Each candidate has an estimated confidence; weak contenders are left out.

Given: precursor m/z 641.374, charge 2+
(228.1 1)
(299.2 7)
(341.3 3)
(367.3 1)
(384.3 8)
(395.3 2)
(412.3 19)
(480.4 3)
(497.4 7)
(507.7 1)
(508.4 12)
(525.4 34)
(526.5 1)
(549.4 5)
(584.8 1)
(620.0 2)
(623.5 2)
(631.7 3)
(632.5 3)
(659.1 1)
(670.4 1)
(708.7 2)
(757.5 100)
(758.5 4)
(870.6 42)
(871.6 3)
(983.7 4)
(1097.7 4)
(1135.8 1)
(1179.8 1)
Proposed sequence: LANILPIDDAVK
P(correct): 99%
Modifications: none
Formula: C58H100N14O18
Calculated mass: 1280.7340 Da
Explained intensity: 92%
Bonds covered: 5 of 11
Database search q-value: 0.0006
From protein: Pyruvate-flavodoxin oxidoreductase (MELS_0987, G0VP31)
Protein positions: 569-580
Organism: Megasphaera elsdenii
Precursor neutral mass: 1280.733 Da
Fragment matches: b3 = 299.2, a4 = 384.3, b4-NH3 = 395.3, b4 = 412.3, a5 = 497.4, b5-NH3 = 508.4, b5 = 525.4, b5 iso1 = 526.5, y10 2+ = 549.4, parent-H2O 2+ = 632.5, y7 = 757.5, y7 iso1 = 758.5, y8 = 870.6, y8 iso1 = 871.6, y9 = 983.7, y10 = 1097.7, b11 = 1135.8

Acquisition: Conditions of this sample: medium: YCFA medium. Digestion protease: trypsin. Acquired with CID fragmentation. MS2 resolution: low (0.5 m/z tolerance).